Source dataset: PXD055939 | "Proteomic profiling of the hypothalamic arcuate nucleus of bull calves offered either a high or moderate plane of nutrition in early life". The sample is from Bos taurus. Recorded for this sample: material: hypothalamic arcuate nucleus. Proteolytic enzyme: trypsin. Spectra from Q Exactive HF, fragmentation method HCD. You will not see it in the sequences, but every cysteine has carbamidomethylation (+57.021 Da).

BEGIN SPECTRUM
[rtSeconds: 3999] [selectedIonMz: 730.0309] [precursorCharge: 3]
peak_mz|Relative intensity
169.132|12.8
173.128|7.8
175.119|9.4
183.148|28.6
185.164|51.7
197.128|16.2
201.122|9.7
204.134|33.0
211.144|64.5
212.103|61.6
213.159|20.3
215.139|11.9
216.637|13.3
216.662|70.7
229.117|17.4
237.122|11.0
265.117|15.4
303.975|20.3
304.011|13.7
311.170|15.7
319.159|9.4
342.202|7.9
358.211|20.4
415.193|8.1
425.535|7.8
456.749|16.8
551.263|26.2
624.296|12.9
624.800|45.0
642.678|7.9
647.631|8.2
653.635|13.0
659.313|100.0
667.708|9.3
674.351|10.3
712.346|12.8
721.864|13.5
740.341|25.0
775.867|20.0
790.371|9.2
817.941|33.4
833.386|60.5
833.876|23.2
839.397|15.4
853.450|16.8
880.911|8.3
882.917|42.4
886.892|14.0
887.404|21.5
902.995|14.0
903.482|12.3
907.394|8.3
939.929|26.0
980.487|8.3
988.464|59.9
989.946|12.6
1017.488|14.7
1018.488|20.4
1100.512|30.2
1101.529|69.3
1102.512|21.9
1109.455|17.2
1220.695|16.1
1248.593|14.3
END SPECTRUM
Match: IVPNVDAGSIISDTERSDDGK (high, 99%)
Mods: none; Formula: C90H150N26O37; Theoretical neutral mass: 2187.0655 Da; Mass error: +2.4 ppm; Intensity explained: 34%; Bond coverage: 11 of 20; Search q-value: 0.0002; Protein's organism: Bos taurus; Order taken from the database: I1-V2, G8-S9, S12-D13, T14-D18, G20-K21
What each peak is: a(2)+ at 185.164, y(2)+ at 204.134, b(2)+ at 213.159, int VPN at 311.170, y(3)+ at 319.159, y(6)-H2O+ at 659.313, y(14)++ at 740.341, y(15)++ at 775.867, y(16)++ at 833.386, b(9)+ at 853.450, y(17)++ at 882.917, y(8)+ at 907.394, y(18)++ at 939.929, y(19)++ at 988.464, y(10)+ at 1109.455